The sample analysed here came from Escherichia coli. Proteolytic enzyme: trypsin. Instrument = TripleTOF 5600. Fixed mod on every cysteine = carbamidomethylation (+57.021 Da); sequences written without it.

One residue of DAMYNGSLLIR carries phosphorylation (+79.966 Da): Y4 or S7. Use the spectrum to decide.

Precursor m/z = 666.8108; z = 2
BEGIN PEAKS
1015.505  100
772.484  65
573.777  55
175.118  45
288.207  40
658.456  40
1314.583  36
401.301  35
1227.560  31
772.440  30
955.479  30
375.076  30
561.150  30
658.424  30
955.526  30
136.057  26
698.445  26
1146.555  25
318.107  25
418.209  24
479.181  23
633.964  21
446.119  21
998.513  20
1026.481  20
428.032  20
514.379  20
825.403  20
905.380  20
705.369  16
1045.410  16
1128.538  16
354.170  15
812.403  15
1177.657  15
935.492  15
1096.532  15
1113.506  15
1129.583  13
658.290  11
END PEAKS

The signal assigned to b4 at 561.150, y6 at 658.424 and y7 at 772.484 is compatible with Y4 and not with S7. So it is Y4: DAMY[+79.9663]NGSLLIR.

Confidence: confident, 99%
Peak annotations:
  175.118 y1
  288.207 y2
  318.107 b3
  446.119 internal-AMY[+79.9663]
  514.379 y4
  561.150 b4
  573.777 y9 2+
  658.290 prec-NH3 2+
  658.424 y6
  772.484 y7
  1015.505 y8
  1045.410 b9
  1128.538 y9-H2O
  1146.555 y9